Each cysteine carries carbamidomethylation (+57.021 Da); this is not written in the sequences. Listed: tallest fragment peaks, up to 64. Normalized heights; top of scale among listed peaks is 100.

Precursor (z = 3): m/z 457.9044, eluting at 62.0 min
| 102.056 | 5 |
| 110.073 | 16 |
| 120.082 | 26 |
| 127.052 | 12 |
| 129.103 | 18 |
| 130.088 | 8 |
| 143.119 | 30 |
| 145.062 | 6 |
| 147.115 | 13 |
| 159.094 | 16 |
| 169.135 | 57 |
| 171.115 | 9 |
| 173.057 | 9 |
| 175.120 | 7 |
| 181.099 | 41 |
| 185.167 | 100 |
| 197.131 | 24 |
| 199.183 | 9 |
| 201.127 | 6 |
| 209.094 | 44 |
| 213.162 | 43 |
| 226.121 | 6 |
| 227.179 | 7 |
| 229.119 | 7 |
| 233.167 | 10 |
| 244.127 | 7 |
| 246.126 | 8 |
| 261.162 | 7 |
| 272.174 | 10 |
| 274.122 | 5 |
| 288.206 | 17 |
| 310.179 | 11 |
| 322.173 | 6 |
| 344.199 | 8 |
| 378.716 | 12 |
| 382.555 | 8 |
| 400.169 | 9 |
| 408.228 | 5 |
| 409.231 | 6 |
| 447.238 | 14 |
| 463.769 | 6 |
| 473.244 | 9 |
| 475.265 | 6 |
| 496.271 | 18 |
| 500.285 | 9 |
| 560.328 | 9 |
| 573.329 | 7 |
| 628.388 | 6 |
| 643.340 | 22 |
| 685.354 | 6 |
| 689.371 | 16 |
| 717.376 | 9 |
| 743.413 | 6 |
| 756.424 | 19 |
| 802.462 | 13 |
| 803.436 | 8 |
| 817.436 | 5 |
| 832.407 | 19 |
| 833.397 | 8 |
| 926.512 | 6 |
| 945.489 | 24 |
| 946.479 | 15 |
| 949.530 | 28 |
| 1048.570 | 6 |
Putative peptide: GDSWGILFSHPR
Match probability: 0.99
Chemical formula: C63H90N18O17
Calculated mass: 1370.6731 Da
Precursor mass error: +13.3 ppm
Matched intensity: 19%
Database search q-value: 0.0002
Protein match: Peroxiredoxin-6 (PRDX6, P30041)
Position in protein: 30-41
Neutral mass: 1370.691 Da
What each peak is: imm. H at 110.073, imm. F at 120.082, a2 at 145.062, imm. W at 159.094, b2 at 173.057, y1 at 175.120, y2 at 272.174, y5^2 at 322.173, y6^2 at 378.716, y3 at 409.231, y8^2 at 463.769, y4 at 496.271, y5 at 643.340, y6 at 756.424

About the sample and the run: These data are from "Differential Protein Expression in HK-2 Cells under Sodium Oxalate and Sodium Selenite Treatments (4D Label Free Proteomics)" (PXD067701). The sample was prepared from Homo sapiens. Sample details: strain: HK-2; material: cells. The protease here was trypsin. Fragmentation by HCD; spectra measured on Q Exactive.